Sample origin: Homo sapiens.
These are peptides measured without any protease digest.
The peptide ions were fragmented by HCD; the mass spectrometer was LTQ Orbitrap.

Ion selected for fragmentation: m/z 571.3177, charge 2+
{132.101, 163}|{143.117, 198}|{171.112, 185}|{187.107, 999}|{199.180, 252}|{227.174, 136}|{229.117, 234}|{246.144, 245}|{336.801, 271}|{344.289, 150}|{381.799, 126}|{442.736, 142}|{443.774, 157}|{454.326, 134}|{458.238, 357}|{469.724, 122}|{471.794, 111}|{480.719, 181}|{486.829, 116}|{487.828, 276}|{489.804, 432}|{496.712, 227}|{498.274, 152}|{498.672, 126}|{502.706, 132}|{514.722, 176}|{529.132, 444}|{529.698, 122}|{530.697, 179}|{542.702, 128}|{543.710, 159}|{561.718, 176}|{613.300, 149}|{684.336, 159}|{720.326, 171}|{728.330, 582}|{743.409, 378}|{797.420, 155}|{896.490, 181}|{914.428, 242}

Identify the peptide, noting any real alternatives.
GLLDPGMLVNI (very high, 99%)

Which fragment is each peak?
y1 (132.101); y2 (246.144); y7 (743.409); b2 (171.112); b7 (684.336); b8 (797.420); b9 (896.490); y2-NH3 (229.117); a2 (143.117); MLVN internal (458.238); PGMLV internal (498.274)

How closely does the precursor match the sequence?
m/z (calc) = 571.3179; error = -0.4 ppm.

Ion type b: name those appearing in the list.
b2, b7, b8 and b9.

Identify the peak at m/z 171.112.
m/z 171.112 represents b2, namely the first 2 residues (GL), charge 1+.